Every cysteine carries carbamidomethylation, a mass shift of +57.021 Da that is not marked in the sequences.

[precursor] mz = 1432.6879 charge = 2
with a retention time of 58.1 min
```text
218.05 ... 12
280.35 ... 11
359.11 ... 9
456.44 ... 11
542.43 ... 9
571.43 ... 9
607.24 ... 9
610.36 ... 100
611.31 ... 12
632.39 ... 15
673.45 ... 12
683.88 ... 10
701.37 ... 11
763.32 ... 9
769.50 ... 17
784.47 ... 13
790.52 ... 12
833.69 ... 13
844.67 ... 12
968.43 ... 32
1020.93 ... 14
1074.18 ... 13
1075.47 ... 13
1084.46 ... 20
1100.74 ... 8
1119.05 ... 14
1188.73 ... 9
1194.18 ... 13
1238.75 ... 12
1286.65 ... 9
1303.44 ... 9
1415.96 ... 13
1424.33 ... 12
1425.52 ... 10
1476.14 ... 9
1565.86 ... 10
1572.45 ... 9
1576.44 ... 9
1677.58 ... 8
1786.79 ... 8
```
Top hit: VKLDNSADDDDDSAGGPNLQQVPPQLR
Match confidence: 60%
Alternatives: none close
Measured neutral mass: 2863.361 Da
Fragment annotation: 610.36 (y5), 456.44 (b4), 1188.73 (b11), 1303.44 (b12), 1786.79 (b18), 1286.65 (b12-17), 542.43 (a5), 611.31 (y5 M+1)

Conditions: The sample under study is from Methylorubrum extorquens PA1. Sample details: strain: PA1; material: bacterial cells. Proteins were subjected to digestion with trypsin. Note that the data were acquired on Orbitrap Fusion with HCD fragmentation. MS2 resolution: low (0.5 m/z tolerance).